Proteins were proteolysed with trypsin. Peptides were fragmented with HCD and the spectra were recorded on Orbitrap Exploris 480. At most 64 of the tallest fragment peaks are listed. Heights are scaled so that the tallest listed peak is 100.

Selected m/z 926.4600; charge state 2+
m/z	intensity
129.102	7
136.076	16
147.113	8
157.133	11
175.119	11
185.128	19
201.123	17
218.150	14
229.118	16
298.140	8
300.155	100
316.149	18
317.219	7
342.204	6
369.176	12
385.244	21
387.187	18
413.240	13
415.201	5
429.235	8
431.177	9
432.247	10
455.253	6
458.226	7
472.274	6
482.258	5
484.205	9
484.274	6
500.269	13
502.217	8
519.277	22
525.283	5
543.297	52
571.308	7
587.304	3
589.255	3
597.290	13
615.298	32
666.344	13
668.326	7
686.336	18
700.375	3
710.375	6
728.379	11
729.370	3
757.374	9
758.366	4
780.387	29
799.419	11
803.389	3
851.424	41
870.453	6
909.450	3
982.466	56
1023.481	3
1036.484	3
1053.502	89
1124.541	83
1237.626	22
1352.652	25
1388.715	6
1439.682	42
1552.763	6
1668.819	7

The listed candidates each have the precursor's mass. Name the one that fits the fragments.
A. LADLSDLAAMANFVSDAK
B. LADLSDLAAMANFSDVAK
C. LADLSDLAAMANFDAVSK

The peptide is LADLSDLAAMANFSDVAK (B). Matched b and y ion counts: 21 for A, 23 for B and 20 for C.

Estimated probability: 99%
Labelled peaks: y1-H2O at 129.102, y1 at 147.113, a2 at 157.133, b2 at 185.128, y2-NH3 at 201.123, y2 at 218.150, int(DL) at 229.118, int(DLS-H2O) at 298.140, b3 at 300.155, int(DLS) at 316.149, y3 at 317.219, a4 at 385.244, int(ADLS) at 387.187, b4 at 413.240, int(LSDL) at 429.235, int(DLSD) at 431.177, y4 at 432.247, a5 at 472.274, b5-H2O at 482.258, b5 at 500.269, y5 at 519.277, a6 at 587.304, b6-H2O at 597.290, b6 at 615.298, y6 at 666.344, b7-H2O at 710.375, b7 at 728.379, y7 at 780.387, b8 at 799.419, y8 at 851.424, b9 at 870.453, y9 at 982.466, y10-NH3 at 1036.484, y10 at 1053.502, y11 at 1124.541, y12 at 1237.626, y13 at 1352.652, y14 at 1439.682, y15 at 1552.763